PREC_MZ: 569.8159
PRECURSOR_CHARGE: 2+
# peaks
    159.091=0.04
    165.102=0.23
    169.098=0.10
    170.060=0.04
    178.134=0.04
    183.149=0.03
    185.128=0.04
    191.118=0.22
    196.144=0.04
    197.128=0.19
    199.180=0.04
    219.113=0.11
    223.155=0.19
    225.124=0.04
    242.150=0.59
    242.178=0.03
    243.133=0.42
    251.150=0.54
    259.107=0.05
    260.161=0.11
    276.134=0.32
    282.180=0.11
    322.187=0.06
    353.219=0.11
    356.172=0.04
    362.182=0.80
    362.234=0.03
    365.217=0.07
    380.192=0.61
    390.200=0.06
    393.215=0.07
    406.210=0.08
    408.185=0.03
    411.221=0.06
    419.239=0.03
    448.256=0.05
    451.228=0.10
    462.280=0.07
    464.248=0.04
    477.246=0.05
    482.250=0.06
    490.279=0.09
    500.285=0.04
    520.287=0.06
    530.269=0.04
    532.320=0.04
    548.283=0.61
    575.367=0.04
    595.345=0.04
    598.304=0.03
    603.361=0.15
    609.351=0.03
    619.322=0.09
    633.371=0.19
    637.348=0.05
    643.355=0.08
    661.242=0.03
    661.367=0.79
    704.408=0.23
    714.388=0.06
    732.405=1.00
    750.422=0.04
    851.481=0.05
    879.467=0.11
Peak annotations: y2 +QL at 260.161, b2 +HL at 251.150, b3 +E at 380.192, b4 +P at 477.246, b5 +A at 548.283, b6 +L at 661.367, b7 +A at 732.405, b8 +F at 879.467, y2-H2O at 242.150, y2-NH3 at 243.133, y3-NH3 at 390.200, b3-H2O at 362.182, b5-H2O at 530.269, b6-H2O at 643.355, b7-H2O at 714.388, a2 at 223.155, a5 at 520.287, a6 at 633.371, a7 at 704.408, a8 at 851.481, internal-PA at 169.098, internal-AL at 185.128, internal-AF-CO at 191.118, internal-AF at 219.113, internal-FQ at 276.134, internal-PAL at 282.180, internal-PALA at 353.219, internal-LEPA at 411.221, internal-PALAF at 500.285
First choice: HLEPALAFQL
Estimated probability: 0.99
Formula: C54H83N13O14 | Monoisotopic mass: 1137.6182 Da | Backbone bonds with an ion: 7 of 9 | Precursor neutral mass: 1137.617 Da | Residues whose order the peaks leave open: H1-L2, Q9-L10

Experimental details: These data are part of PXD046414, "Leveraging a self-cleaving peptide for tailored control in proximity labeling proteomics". The sample originates from Homo sapiens. Sample details: material: cells; extract: streptavidin pull-down of biotinylated proteins. Protein cleavage by trypsin. Recorded on Q Exactive HF. The peak lists were processed by MaxQuant, which moves fragments of known charge to their 1+ m/z.